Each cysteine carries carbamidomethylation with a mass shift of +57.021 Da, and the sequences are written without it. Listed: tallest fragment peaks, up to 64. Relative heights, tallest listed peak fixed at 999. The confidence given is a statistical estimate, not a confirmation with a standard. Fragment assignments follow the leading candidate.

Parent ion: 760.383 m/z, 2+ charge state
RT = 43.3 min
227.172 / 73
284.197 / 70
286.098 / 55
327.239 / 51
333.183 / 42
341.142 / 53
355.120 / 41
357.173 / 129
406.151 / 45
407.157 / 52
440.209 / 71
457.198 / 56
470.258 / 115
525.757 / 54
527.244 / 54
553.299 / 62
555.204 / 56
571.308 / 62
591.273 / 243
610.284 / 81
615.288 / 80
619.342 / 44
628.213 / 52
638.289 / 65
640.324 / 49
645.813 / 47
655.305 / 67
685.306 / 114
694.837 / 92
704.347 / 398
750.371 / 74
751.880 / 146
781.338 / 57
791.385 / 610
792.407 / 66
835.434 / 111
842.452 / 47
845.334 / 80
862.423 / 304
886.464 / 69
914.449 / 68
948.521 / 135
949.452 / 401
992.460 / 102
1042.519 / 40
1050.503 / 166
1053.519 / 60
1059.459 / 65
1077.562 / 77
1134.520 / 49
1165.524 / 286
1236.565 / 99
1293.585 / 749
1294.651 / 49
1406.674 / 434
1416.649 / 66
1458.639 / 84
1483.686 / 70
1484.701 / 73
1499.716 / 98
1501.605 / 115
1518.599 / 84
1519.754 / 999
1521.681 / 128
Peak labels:
333.18  y3
591.27  y5
704.35  y6
791.39  y7
862.42  y8
949.45  y9
1050.50  y10
525.76  y10++
1165.52  y11
1236.57  y12
1293.59  y13
1406.67  y14
227.17  b2
284.20  b3
470.26  b5
571.31  b6
610.28  y12-NH3++
638.29  y13-H2O++
694.84  y14-H2O++
553.30  b6-H2O
640.32  b7-H2O
751.88  parent-NH3++
1519.75  parent
357.17  int LGAD
Possible sequences:
1. ILGADTSASLEETGR - 0.99
Modifications: none
Share of listed intensity explained: 67%
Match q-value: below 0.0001
Precursor neutral mass: 1518.751 Da

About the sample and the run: Digestion enzyme: trypsin. MS instrument: timsTOF Pro.